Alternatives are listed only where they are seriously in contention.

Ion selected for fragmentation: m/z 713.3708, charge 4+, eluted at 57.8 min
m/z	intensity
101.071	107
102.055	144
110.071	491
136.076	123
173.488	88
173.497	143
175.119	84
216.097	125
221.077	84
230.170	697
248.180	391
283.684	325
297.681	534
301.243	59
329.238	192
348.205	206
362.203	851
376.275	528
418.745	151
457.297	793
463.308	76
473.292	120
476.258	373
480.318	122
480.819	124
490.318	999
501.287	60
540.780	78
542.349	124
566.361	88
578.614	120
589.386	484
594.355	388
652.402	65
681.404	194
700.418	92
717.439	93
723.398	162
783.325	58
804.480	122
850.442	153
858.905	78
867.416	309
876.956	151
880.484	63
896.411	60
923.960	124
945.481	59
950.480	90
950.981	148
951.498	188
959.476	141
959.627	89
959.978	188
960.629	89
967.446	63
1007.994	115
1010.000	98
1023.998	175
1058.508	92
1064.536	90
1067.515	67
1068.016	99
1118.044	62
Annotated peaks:
m/z 376.275: y1 +K(tmt)
m/z 490.318: y2 +N
m/z 589.386: y3 +V
m/z 717.439: y4 +Q
m/z 804.480: y5 +S
m/z 850.442: y13 2+
m/z 950.480: y15 2+ +EA
m/z 1007.994: y16 2+ +D
m/z 1064.536: y17 2+ +L
m/z 329.238: b1 +(tmt)-V
m/z 457.297: b2 +Q
m/z 594.355: b3 +H
m/z 297.681: b3 2+
m/z 723.398: b4 +E
m/z 362.203: b4 2+
m/z 418.745: b5 2+ +L
m/z 476.258: b6 2+ +D
m/z 540.780: b7 2+ +E
m/z 867.416: b13 2+
m/z 578.614: b13 3+
m/z 923.960: b14 2+ +I
m/z 959.476: b15 2+ +A
m/z 1023.998: b16 2+ +E
m/z 1067.515: b17 2+ +S
m/z 473.292: y2-NH3
m/z 700.418: y4-NH3
m/z 876.956: y14-H2O 2+
m/z 858.905: b13-NH3 2+
m/z 1058.508: b17-H2O 2+
m/z 301.243: a1
m/z 566.361: a3
m/z 216.097: internal SQ
m/z 101.071: immonium Q
m/z 102.055: immonium E
m/z 110.071: immonium H
m/z 230.170: intact tag
m/z 950.981: y15 2+ iso1
m/z 959.978: b15 2+ iso1
m/z 1068.016: b17 2+ iso1
Candidate: (tmt)-VQHELDEAEERAD(-h2o)IAESQVNK(tmt), speculative; or (tmt)-VQHELDEAE(-h2o)ERADIAESQVNK(tmt), speculative; or (tmt)-VQHELDEAEE(-h2o)RADIAESQVNK(tmt), speculative
The fragments leave the site open.
Neutral mass: 2849.454 Da

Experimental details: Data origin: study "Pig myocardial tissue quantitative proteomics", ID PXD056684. Source organism: Sus scrofa domesticus. Sample details: strain: Large White; material: myocardial tissue. The digesting enzyme was trypsin. Fragmentation by HCD; spectra measured on Orbitrap Fusion.